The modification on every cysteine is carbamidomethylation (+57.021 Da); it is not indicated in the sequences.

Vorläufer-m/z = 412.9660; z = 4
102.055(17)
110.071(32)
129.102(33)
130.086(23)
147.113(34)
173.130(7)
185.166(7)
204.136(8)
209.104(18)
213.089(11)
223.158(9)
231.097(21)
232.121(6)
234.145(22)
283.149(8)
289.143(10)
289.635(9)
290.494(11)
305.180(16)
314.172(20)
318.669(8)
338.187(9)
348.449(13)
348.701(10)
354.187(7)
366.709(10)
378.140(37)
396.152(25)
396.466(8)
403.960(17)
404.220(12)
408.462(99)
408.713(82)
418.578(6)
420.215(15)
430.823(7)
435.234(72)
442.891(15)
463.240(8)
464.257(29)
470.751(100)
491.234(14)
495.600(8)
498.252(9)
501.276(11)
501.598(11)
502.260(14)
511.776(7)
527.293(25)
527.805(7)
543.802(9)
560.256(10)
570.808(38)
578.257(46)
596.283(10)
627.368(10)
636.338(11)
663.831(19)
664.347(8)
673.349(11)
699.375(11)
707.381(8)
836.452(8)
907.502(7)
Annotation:
147.11  y1
234.15  y2
305.18  y3
420.22  y4
366.71  y7^2
435.23  y8^2
290.49  y8^3
470.75  y9^2
314.17  y9^3
527.29  y10^2
570.81  y11^2
418.58  y12^3
464.26  y13^3
396.15  b3
129.10  y1-H2O
130.09  y1-NH3
501.28  y5-H2O
502.26  y5-NH3
378.14  b3-H2O
491.23  b4-H2O
578.26  b5-H2O
289.64  b5-H2O^2
663.83  b12-H2O^2
102.06  a1
231.10  a2
408.46  precursor-H2O^4
408.71  precursor-NH3^4
209.10  AH internal
110.07  imm H
Proposed sequence: EEHISLAHRGVDASK (confidence 99%)
Modifications: none
Formula: C69H113N23O24
Theoretical neutral mass: 1647.8329 Da
Precursor error: +1.2 ppm
Taxon: Homo sapiens
Neutral mass: 1647.835 Da
Order taken from the database: R9-V11

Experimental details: Organism(s): Homo sapiens. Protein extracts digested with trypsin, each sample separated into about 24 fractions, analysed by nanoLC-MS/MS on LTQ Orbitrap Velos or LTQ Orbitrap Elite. Proteolysis was carried out with trypsin. Fragmentation mode: HCD.